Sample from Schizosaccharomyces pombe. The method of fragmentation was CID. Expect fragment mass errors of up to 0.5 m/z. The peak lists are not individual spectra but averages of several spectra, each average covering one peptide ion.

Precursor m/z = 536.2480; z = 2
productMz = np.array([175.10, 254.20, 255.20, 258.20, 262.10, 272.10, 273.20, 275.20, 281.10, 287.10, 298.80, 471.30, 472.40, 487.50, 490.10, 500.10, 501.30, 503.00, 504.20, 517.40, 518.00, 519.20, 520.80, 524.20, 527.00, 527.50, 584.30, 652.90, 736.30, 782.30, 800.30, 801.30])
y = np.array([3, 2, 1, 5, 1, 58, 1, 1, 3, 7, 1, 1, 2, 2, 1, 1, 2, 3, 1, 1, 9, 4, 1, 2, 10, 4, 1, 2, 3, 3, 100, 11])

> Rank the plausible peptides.
HAM[Oxidation]DITDPR
Confidence: 98%
Could also be: none

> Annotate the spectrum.
175.10 y1+
272.10 y2+
800.30 b7+
254.20 y2-H2O+
782.30 b7-H2O+
527.00 parent-H2O++
801.30 b7+ isotope

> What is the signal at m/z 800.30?
The peak at m/z 800.30 comes from b7+, that is, the first 7 residues (HAMDITD), charge 1+.

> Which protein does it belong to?
Sideroflexin fsf1 (fsf1, O13793), residues 22 to 30.

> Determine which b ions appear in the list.
b7.

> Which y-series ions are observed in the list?
y1 and y2.